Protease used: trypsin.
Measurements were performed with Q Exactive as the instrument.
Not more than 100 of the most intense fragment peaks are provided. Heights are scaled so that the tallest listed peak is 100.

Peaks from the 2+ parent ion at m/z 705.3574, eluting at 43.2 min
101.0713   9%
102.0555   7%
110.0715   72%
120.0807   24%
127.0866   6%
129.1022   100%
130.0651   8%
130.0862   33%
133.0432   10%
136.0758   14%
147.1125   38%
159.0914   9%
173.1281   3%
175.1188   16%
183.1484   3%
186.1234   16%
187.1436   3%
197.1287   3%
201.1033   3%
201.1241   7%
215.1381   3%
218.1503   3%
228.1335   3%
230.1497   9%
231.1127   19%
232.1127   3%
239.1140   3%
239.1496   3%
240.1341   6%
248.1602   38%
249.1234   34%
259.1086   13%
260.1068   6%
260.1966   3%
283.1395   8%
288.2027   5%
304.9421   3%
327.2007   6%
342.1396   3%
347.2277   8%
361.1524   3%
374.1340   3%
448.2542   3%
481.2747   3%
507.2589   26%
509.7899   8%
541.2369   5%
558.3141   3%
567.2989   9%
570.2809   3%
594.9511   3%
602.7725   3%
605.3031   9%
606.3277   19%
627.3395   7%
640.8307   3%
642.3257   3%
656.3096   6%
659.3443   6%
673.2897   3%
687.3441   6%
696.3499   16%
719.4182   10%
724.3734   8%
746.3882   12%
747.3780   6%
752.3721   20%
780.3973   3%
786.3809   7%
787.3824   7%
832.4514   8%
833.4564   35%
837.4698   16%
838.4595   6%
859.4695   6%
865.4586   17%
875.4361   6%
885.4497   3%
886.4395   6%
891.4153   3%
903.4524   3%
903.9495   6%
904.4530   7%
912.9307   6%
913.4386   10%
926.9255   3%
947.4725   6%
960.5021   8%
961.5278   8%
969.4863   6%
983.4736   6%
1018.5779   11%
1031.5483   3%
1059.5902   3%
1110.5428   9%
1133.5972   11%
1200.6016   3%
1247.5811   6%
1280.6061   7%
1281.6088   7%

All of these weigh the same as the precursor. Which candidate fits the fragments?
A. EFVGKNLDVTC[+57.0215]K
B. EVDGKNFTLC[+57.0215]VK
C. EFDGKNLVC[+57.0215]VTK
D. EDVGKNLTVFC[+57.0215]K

C
Matched b and y ions: 6 for A, 3 for B, 14 for C and 2 for D.

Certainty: very strong, 99%
Annotation:
- 102.0555: a(1)
- 120.0807: immonium F
- 129.1022: y(1)-H2O
- 130.0862: y(1)-NH3
- 133.0432: immonium C(cam)
- 147.1125: y(1)
- 230.1497: y(2)-H2O
- 248.1602: y(2)
- 249.1234: a(2)
- 259.1086: b(2)-H2O
- 327.2007: int NLV
- 347.2277: y(3)
- 361.1524: int C[+57.0215]VT
- 374.1340: b(3)-H2O
- 481.2747: y(8)(2+)
- 507.2589: y(4)
- 509.7899: y(9)(2+)
- 567.2989: y(10)(2+)
- 606.3277: y(5)
- 640.8307: y(11)(2+)
- 673.2897: b(6)-H2O
- 696.3499: parent-H2O(2+)
- 719.4182: y(6)
- 786.3809: b(7)-H2O
- 833.4564: y(7)
- 885.4497: b(8)-H2O
- 886.4395: b(8)-NH3
- 903.4524: b(8)
- 1018.5779: y(9)
- 1133.5972: y(10)